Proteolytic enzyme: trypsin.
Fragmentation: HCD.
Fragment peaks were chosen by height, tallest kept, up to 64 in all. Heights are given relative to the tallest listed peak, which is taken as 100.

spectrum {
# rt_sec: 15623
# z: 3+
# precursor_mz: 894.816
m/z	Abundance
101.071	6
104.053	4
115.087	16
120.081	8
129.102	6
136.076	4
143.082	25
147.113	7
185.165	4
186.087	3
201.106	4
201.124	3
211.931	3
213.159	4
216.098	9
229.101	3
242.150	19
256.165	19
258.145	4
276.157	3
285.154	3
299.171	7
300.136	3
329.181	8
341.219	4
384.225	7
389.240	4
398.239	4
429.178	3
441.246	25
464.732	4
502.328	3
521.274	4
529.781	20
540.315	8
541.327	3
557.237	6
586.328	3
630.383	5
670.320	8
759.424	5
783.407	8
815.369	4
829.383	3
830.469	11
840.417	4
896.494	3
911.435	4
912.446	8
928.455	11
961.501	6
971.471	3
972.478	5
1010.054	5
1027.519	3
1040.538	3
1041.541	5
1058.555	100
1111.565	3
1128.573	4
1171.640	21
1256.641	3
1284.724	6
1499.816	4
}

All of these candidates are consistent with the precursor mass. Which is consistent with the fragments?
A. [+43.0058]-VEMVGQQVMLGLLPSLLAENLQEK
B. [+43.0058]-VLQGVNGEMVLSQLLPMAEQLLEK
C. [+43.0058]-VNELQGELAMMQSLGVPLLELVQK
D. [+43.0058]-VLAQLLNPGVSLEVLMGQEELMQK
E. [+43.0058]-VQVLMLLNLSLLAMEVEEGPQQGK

The peptide is [+43.0058]-VLQGVNGEMVLSQLLPMAEQLLEK (B). The counts of b and y ions that match are 4 for A, 21 for B, 2 for C, 3 for D and 3 for E.

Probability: 99%
Assignments: 101.071 immonium Q; 104.053 immonium M; 115.087 a1; 129.102 y1-H2O; 143.082 b1; 147.113 y1; 185.165 int. VL-CO; 186.087 int. QG; 201.106 int. PM-CO; 201.124 int. LS; 213.159 int. VL; 216.098 int. SQ; 229.101 int. PM; 242.150 int. LQ; 256.165 b2; 258.145 y2-H2O; 276.157 y2; 285.154 int. QGV; 299.171 int. LQG; 300.136 int. PMA; 329.181 int. LSQ; 384.225 b3; 389.240 y3; 398.239 int. LQGV; 429.178 int. PMAE; 441.246 b4; 502.328 y4; 521.274 y9-NH3^2; 529.781 y9^2; 540.315 b5; 557.237 int. PMAEQ; 586.328 y10^2; 630.383 y5; 670.320 int. PMAEQL; 759.424 y6; 830.469 y7; 840.417 b8; 961.501 y8; 971.471 b9; 1040.538 y9-H2O; 1058.555 y9; 1171.640 y10; 1284.724 y11; 1499.816 y13